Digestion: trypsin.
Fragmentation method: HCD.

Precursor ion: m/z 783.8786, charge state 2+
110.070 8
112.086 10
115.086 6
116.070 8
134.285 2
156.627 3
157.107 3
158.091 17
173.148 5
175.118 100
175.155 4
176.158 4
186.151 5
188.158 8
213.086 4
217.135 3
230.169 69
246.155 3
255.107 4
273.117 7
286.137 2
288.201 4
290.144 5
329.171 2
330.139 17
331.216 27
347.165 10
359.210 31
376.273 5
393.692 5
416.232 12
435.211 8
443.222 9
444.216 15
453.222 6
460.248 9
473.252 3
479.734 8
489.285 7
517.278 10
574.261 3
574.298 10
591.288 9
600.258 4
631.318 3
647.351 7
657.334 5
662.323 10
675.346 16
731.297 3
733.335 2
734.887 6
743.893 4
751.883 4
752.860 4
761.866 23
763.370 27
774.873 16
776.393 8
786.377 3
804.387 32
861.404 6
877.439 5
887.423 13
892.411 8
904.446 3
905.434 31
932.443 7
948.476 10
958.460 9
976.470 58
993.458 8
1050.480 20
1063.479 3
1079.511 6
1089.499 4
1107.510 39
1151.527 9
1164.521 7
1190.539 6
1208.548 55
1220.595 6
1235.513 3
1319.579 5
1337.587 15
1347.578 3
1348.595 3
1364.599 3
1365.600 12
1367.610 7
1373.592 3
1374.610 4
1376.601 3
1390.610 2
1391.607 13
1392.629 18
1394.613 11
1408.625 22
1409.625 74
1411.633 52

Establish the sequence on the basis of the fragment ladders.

Taking the precursor at m/z 783.8786 with its charge of 2+, we get a neutral mass of 1565.743 Da.

Stepping through the y ions from the C-terminus, beginning from water plus a proton (19.018):
y1 175.118: +156.100 = R
y2 290.144: +115.026 = D
y3 347.165: +57.021 = G
y4 460.248: +113.083 = L/I
y5 591.288: +131.040 = M
y6 662.323: +71.035 = A
y7 763.370: +101.047 = T
y8 892.411: +129.041 = E
y9 993.458: +101.047 = T
y10 1050.480: +57.022 = G
y11 1151.527: +101.047 = T
y12 1208.548: +57.021 = G
From the last y ion to the intact peptide (MH+): 358.20 = E with the terminal +229.16

The b series goes from the N-terminus, and its starting value is a proton (1.007):
b1 359.210: +358.203 = E with the terminal +229.16
b2 416.232: +57.022 = G
b3 517.278: +101.046 = T
b4 574.298: +57.020 = G
b5 675.346: +101.048 = T
b6 804.387: +129.041 = E
b7 905.434: +101.047 = T
b8 976.470: +71.036 = A
b9 1107.510: +131.040 = M
b10 1220.595: +113.085 = L/I
b12 1392.629: +172.034 = maybe D + G; order not shown
From: last b ion; to: whole peptide (MH+ - H2O); difference: 156.11 = R

Sequence matched: [TMT6plex]-EGTGTETAMIGDR (theoretical mass 1565.756 Da). Note that the steps do not separate L from I.

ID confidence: 0.99
Ions assigned: 112.09 imm R-NH3 | 157.11 y1-H2O | 158.09 y1-NH3 | 175.12 y1 | 230.17 intact tag | 273.12 y2-NH3 | 286.14 internal IGD | 290.14 y2 | 330.14 y3-NH3 | 331.22 a1 | 347.17 y3 | 359.21 b1 | 416.23 b2 | 443.22 y4-NH3 | 460.25 y4 | 489.29 a3 | 517.28 b3 | 574.26 y5-NH3 | 574.30 b4 | 591.29 y5 | 647.35 a5 | 657.33 b5-H2O | 662.32 y6 | 675.35 b5 | 763.37 y7 | 774.87 prec-H2O^2 | 776.39 a6 | 786.38 b6-H2O | 804.39 b6 | 877.44 a7 | 887.42 b7-H2O | 892.41 y8 | 905.43 b7 | 948.48 a8 | 958.46 b8-H2O | 976.47 b8 | 993.46 y9 | 1050.48 y10 | 1079.51 a9 | 1089.50 b9-H2O | 1107.51 b9 | 1151.53 y11 | 1190.54 y12-H2O | 1208.55 y12 | 1220.60 b10 | 1392.63 b12